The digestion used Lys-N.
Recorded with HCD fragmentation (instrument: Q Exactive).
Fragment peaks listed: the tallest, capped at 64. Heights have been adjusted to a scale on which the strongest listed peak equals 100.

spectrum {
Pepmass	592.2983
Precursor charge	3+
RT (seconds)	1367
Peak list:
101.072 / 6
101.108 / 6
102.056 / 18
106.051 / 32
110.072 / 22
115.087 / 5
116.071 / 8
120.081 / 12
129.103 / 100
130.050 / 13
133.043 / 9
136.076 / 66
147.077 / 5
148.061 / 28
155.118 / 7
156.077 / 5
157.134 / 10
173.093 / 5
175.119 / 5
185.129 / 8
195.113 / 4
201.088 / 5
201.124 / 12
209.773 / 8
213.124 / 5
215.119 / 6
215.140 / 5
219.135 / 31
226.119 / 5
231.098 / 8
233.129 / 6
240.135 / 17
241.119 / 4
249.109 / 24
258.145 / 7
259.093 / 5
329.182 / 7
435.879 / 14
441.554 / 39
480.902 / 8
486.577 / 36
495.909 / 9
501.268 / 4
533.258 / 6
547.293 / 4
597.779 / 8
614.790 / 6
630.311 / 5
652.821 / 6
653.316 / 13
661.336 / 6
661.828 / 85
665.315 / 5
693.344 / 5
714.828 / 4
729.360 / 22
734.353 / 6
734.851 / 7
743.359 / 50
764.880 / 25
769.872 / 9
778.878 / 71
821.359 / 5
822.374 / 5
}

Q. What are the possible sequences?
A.
- KEATAEAVRHGGDYALS	99%

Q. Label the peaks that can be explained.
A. 661.828 = b_13^2, 778.878 = b_15^2, 136.076 = imm Y, 743.359 = b_14^2, 106.051 = y_1, 219.135 = y_2, 110.072 = imm H, 102.056 = imm E, 240.135 = b_2-H2O, 653.316 = b_13-NH3^2, 201.124 = y_2-H2O, 157.134 = int(AL-CO), 769.872 = b_15-H2O^2, 185.129 = int(AL), 734.851 = b_14-NH3^2, 329.182 = b_3, 258.145 = b_2, 101.108 = a_1, 652.821 = b_13-H2O^2, 734.353 = b_14-H2O^2, 173.093 = int(AT), 630.311 = b_6, 201.088 = int(EA), 547.293 = b_10^2, 501.268 = b_5, 241.119 = b_2-NH3

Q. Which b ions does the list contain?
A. b2, b3, b5, b6, b10, b13, b14 and b15.

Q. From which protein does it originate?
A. Receptor expression-enhancing protein (A0A1I8HXC2), residues 166 to 182 (other genes whose proteins hold it: 1).